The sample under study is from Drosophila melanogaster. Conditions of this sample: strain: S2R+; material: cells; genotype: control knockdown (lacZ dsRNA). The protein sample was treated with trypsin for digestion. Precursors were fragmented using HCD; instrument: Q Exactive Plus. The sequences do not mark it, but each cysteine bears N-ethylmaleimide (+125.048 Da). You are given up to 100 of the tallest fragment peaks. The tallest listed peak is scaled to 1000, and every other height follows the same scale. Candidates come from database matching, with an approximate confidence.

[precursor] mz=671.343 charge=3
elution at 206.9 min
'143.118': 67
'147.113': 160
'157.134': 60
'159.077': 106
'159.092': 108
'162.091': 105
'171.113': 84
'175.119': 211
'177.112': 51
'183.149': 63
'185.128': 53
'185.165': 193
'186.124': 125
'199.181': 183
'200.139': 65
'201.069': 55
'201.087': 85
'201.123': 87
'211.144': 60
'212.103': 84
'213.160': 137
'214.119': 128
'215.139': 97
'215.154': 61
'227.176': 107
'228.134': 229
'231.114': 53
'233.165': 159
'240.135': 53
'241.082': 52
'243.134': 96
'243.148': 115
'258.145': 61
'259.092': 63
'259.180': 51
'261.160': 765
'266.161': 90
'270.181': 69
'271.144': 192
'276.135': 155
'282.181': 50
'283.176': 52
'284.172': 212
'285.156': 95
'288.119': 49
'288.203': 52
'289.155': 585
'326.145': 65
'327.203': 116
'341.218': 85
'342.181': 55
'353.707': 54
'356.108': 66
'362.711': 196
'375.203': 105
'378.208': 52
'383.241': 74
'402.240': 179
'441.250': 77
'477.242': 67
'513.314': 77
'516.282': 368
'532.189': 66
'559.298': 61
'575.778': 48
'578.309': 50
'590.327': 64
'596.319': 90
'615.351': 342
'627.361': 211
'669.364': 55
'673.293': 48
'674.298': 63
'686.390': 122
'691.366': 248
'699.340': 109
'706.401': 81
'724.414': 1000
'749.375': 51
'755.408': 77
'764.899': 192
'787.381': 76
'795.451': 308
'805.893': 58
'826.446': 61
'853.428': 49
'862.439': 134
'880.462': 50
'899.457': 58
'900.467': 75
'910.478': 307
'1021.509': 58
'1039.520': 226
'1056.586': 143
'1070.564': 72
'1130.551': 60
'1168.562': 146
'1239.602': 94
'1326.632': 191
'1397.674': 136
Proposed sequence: (+42.01)-VFLNVASAEEDAPPFVHK
Certainty: fairly confident
Close rivals: none
Mods: acetylation on the N-terminus | Bonds covered: 15 of 17 | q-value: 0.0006 | Observed mass: 2011.007 Da | Stretches of unproven order: V1-F2, P14-F15
Peak annotations: [(724.414, "y6"), (261.160, "a2"), (289.155, "b2"), (516.282, "b4"), (615.351, "b5"), (795.451, "y7"), (910.478, "y8"), (228.134, "LN internal"), (1039.520, "y9"), (284.172, "y2"), (627.361, "y5"), (362.711, "y6²⁺"), (271.144, "b2-H2O"), (1326.632, "y12"), (402.240, "b3"), (147.113, "y1"), (1168.562, "y10"), (1397.674, "y13"), (862.439, "y16²⁺"), (214.119, "NV internal"), (186.124, "NV-CO internal"), (686.390, "b6"), (327.203, "LNV internal"), (699.340, "y13²⁺"), (159.077, "AS internal"), (375.203, "FLN internal"), (285.156, "NVA internal"), (1239.602, "y11"), (266.161, "y2-H2O"), (201.087, "AE internal"), (171.113, "VA internal"), (441.250, "PPFV internal"), (755.408, "b7-H2O"), (383.241, "y3"), (143.118, "VA-CO internal"), (200.139, "LN-CO internal"), (259.092, "EE internal"), (826.446, "b8-H2O"), (258.145, "VAS internal"), (1021.509, "y9-H2O"), (805.893, "y15²⁺"), (342.181, "PPF internal"), (669.364, "b6-NH3"), (240.135, "VAS-H2O internal"), (241.082, "EE-H2O internal"), (578.309, "PPFVH internal"), (853.428, "y16-H2O²⁺"), (288.119, "SAE internal"), (575.778, "y10-H2O²⁺")]